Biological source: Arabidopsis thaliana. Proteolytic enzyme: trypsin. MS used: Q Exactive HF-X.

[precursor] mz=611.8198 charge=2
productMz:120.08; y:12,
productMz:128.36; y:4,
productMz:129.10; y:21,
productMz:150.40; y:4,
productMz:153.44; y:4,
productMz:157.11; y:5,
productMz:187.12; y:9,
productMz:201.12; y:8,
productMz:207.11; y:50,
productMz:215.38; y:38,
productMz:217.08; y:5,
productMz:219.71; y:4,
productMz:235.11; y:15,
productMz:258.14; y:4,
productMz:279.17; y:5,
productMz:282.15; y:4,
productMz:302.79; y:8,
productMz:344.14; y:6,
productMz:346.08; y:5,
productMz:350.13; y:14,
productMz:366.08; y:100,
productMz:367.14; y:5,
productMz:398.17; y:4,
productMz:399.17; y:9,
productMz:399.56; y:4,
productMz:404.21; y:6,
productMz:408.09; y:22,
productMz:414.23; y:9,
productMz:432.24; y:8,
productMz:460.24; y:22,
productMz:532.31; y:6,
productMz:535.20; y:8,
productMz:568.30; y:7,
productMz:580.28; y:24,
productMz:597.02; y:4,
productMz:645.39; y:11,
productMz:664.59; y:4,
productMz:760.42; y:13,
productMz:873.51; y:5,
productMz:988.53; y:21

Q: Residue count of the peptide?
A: 10 amino acid residues.

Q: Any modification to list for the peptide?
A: No, nothing to report.

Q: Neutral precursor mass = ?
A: Neutral mass: 1221.625 Da; formula: (m/z − 1.00728) × 2.

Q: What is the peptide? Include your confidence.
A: SFDIDIKEQK
P(correct): 99%

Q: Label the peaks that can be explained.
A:
F immonium 120.08
y1-H2O 129.10
a2 207.11
b2 235.11
y2-NH3 258.14
internal DID 344.14
b3 350.13
y3 404.21
y4 532.31
y9^2 568.30
y5 645.39
y6 760.42
y7 873.51
y8 988.53

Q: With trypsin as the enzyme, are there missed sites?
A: 1 altogether: after K7.

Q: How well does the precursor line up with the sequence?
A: Error +0.8 ppm vs. calculated m/z 611.8193.